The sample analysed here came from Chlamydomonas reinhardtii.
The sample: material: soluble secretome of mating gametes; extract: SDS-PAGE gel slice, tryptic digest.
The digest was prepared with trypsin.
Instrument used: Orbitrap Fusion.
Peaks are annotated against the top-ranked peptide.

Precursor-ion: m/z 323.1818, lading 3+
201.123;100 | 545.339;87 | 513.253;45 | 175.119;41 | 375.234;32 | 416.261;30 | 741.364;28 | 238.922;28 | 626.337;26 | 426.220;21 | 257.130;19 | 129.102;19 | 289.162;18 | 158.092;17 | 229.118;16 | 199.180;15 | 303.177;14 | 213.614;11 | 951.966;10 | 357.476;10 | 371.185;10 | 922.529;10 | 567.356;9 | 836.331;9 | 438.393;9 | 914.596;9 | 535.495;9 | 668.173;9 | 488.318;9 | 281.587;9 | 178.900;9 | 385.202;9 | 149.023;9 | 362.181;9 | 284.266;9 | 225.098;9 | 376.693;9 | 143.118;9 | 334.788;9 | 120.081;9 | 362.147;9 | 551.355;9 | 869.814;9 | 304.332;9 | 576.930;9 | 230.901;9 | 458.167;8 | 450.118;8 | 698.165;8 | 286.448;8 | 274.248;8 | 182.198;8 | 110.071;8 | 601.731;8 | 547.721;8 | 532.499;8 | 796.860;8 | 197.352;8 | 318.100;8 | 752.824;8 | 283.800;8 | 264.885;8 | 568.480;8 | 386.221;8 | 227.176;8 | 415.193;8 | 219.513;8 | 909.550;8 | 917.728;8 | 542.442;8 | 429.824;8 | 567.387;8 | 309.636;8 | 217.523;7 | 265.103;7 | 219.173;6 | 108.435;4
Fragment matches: 175.119 y1 +R, 289.162 y2 +N, 426.220 y3 +H, 213.614 y3++, 513.253 y4 +S, 257.130 y4++, 626.337 y5 +L, 741.364 y6 +D, 371.185 y6++, 227.176 b2 +LL, 158.092 y1-NH3, 362.181 y6-H2O++, 199.180 a2, 110.071 imm H
Interpretation: LLDLSHNR
Reliability: confident
Competing matches: nothing close
Modified residues: none; Chemical formula: C41H70N14O13; Calculated monoisotopic mass: 966.5247 Da; Explained intensity: 26%; From protein: EF-hand domain-containing protein (CHLRE_12g522300v5, A0A2K3D481); Residues whose order the peaks leave open: none